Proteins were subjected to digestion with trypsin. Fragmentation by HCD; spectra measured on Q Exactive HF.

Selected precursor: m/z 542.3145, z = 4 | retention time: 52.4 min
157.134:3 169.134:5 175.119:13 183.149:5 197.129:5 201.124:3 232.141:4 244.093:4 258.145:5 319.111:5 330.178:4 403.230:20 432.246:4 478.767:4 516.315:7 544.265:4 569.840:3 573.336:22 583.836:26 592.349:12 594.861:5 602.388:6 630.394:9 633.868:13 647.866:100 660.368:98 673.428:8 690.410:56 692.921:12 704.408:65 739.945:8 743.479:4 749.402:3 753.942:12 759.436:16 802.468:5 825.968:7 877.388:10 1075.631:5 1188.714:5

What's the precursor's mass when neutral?
The expression (m/z − 1.00728) × 4 evaluates to 2165.229 Da.

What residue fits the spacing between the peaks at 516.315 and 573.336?
Measured gap 57.021 versus residue mass 57.021: a match to glycine (G).

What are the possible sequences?
TSRDNLLRPLQIVSGIVER
How sure: firm, 99%

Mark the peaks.
y1 = 175.119 | internal SGI = 258.145 | y3 = 403.230 | b11+++ = 432.246 | b8++ = 478.767 | y4 = 516.315 | y5 = 573.336 | b10++ = 583.836 | b11++ = 647.866 | y6 = 660.368 | b12++ = 704.408 | b13++ = 753.942 | y7 = 759.436 | b15++ = 825.968

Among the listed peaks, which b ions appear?
b8, b10, b11, b12, b13 and b15.

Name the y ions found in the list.
y1, y3, y4, y5, y6 and y7.

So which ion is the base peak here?
At m/z 647.866 the ion is b11++, which denotes the first 11 residues (TSRDNLLRPLQ), charge 2+.